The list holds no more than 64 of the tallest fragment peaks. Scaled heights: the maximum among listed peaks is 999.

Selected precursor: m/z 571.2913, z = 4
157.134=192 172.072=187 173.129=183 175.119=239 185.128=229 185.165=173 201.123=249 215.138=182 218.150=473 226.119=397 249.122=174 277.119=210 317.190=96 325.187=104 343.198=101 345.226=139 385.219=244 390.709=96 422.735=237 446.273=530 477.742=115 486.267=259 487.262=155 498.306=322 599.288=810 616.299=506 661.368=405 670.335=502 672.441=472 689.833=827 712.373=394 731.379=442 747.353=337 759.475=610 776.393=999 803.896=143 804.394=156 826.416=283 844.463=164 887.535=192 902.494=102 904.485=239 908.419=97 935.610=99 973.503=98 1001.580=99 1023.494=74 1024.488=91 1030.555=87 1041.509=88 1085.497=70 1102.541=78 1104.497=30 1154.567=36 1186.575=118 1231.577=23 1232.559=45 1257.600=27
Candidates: {"LRDLYDKFEEELGNRQEK": "firm, 99%"}
Mods: none; Formula: C99H156N28O34; Theoretical neutral mass: 2281.1339 Da; Share of listed intensity explained: 33%; Bond coverage: 10 of 17; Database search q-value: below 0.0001; Protein match: Ribonuclease 3 (Drosha, Q5HZJ0); Protein's organism: Mus musculus; Measured neutral mass: 2281.136 Da; Order not shown by the fragments: L1-D3, G13-K18
Fragment assignments: 776.39 -> b6+; 689.83 -> y11++; 616.30 -> y10++; 731.38 -> y6+; 661.37 -> b5+; 498.31 -> b4+; 385.22 -> b3+; 904.49 -> b7+; 422.74 -> y7++; 844.46 -> y7+; 973.50 -> y8+; 1102.54 -> y9+
Apparently also in the isolation window: AREAGNINQSLLTLGR (3+, m/z 571.65): 175.12 -> y1+; 345.23 -> y3+; 446.27 -> y4+; 599.29 -> b6+; 672.44 -> y6+; 712.37 -> b7+; 759.48 -> y7+; 826.42 -> b8+; 887.54 -> y8+; 1001.58 -> y9+; 1041.51 -> b10+

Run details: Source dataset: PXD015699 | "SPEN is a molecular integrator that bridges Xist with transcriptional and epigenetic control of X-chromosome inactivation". Sample: Mus musculus. Sample conditions: material: nuclear extract; extract: GFP-trap immunoprecipitate. The digesting enzyme was trypsin. MS2 spectra: HCD, acquired on Q Exactive HF-X.